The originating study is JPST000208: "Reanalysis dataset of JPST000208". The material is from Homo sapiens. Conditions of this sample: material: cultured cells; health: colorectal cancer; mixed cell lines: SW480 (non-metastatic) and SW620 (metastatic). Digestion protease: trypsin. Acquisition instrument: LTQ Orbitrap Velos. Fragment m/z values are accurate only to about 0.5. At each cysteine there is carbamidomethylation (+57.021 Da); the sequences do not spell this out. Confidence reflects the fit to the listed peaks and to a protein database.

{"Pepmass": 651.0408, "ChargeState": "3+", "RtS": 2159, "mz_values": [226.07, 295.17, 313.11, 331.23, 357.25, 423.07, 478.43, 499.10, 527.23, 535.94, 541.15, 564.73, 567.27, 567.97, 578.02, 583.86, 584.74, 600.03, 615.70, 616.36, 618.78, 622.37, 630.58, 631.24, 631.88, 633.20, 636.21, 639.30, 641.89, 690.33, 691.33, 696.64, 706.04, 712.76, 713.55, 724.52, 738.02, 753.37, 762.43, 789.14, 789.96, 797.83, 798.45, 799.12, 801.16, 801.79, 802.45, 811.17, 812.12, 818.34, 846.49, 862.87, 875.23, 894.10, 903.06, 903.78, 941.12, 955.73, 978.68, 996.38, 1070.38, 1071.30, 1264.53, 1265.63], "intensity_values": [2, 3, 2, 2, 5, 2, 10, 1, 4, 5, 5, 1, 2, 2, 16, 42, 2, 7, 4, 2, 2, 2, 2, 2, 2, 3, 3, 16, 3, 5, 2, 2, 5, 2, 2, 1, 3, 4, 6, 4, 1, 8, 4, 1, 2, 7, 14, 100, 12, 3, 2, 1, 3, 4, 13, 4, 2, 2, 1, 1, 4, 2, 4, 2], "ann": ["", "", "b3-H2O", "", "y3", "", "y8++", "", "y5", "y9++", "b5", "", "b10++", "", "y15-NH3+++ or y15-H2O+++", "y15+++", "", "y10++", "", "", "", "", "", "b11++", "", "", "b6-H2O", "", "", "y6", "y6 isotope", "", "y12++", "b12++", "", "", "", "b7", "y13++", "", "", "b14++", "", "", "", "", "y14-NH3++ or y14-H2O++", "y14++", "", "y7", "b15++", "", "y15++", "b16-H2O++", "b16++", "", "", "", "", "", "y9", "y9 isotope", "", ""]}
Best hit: SDKPLLVKDHQYGLPIK (prob. 99%)
Mods: none
Theoretical neutral mass: 1950.0938 Da
Cleavages seen: 13 of 16
Organism: Homo sapiens
Residues the ladder does not order: S1-D2, L6-V7, G13-L14